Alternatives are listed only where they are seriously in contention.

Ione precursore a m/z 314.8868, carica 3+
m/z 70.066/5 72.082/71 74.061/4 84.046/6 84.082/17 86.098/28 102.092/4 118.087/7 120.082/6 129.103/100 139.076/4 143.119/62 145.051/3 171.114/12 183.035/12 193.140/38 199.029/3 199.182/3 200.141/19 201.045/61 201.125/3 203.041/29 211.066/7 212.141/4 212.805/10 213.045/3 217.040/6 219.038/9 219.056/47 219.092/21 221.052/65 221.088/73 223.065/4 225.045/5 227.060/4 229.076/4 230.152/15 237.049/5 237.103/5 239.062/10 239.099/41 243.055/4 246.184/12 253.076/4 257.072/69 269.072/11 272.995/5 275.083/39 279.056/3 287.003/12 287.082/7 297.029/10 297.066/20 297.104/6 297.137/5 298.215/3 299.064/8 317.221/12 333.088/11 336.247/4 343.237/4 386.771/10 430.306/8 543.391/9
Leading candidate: AVTKIIAKV
Reliability: leaning
Lower-ranked matches: KTVALIKAV - doubtful
Ion assignments under the best match:
m/z 70.066/5(unknown) 72.082/71(Imm-V) 74.061/4(Imm-T) 84.046/6(unknown) 84.082/17(Imm-K-NH3) 86.098/28(Imm-L/I) 102.092/4(unknown) 118.087/7(y(1)) 120.082/6(unknown) 129.103/100(unknown) 139.076/4(unknown) 143.119/62(a(2)) 145.051/3(unknown) 171.114/12(b(2)) 183.035/12(unknown) 193.140/38(unknown) 199.029/3(unknown) 199.182/3(unknown) 200.141/19(unknown) 201.045/61(unknown) 201.125/3(unknown) 203.041/29(unknown) 211.066/7(unknown) 212.141/4(unknown) 212.805/10(unknown) 213.045/3(unknown) 217.040/6(unknown) 219.038/9(unknown) 219.056/47(unknown) 219.092/21(unknown) 221.052/65(unknown) 221.088/73(unknown) 223.065/4(unknown) 225.045/5(unknown) 227.060/4(unknown) 229.076/4(unknown) 230.152/15(unknown) 237.049/5(unknown) 237.103/5(unknown) 239.062/10(unknown) 239.099/41(unknown) 243.055/4(unknown) 246.184/12(y(2)) 253.076/4(unknown) 257.072/69(unknown) 269.072/11(unknown) 272.995/5(unknown) 275.083/39(unknown) 279.056/3(unknown) 287.003/12(unknown) 287.082/7(unknown) 297.029/10(unknown) 297.066/20(unknown) 297.104/6(unknown) 297.137/5(unknown) 298.215/3(int IIA) 299.064/8(unknown) 317.221/12(y(3)) 333.088/11(unknown) 336.247/4(y(6)++) 343.237/4(int TKI) 386.771/10(y(7)++) 430.306/8(y(4)) 543.391/9(y(5))

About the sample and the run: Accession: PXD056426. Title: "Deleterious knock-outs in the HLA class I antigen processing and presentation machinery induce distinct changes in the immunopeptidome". The sample was taken from Homo sapiens. Sample details: strain: HAP1; material: cultured cells; extract: HLA class I immunopeptides (W6/32 immunoprecipitation). The spectra come from peptides that were not subjected to protease digestion. Fragmentation was carried out by HCD, with Q Exactive HF as the instrument.